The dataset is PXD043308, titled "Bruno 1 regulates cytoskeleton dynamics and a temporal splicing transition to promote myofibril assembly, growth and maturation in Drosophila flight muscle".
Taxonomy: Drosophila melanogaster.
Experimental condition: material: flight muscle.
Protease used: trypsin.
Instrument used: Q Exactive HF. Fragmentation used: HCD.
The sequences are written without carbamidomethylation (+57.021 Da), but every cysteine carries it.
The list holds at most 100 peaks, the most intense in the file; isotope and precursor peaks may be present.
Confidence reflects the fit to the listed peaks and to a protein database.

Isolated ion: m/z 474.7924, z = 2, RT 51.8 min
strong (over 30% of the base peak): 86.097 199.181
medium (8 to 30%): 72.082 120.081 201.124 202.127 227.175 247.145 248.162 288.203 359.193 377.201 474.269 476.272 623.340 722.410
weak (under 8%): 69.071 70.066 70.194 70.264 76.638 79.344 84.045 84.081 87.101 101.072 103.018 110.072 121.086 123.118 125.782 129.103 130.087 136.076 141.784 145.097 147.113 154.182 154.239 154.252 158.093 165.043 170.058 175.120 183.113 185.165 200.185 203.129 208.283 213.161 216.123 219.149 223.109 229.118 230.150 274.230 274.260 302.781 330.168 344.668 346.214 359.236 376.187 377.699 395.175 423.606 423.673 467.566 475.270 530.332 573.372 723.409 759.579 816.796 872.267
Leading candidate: IIVFVETK
Estimated probability: 99%
Modifications: none
Share of listed intensity explained: 72%
Cleavages seen: 5 of 7
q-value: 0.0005
Protein match: RNA helicase (mahe, Q9W3M7)
Residues: 494-501
Species: Drosophila melanogaster
Peak labels: 72.082 V immonium, 84.045 E-H2O immonium, 84.081 K-NH3 immonium, 86.097 L/I immonium, 87.101 L/I immonium M+1, 120.081 F immonium, 121.086 F immonium M+1, 129.103 y1-H2O, 130.087 y1-NH3, 147.113 y1, 185.165 internal IV-CO, 199.181 a2, 200.185 a2 M+1, 201.124 internal VE-CO, 213.161 internal IV, 219.149 internal VF-CO, 227.175 b2, 229.118 internal VE, 230.150 y2-H2O, 247.145 internal VF, 248.162 y2, 330.168 internal VET, 346.214 internal VFV, 359.193 y3-H2O, 376.187 internal FVE, 377.201 y3, 623.340 y5, 722.410 y6, 723.409 y6 M+1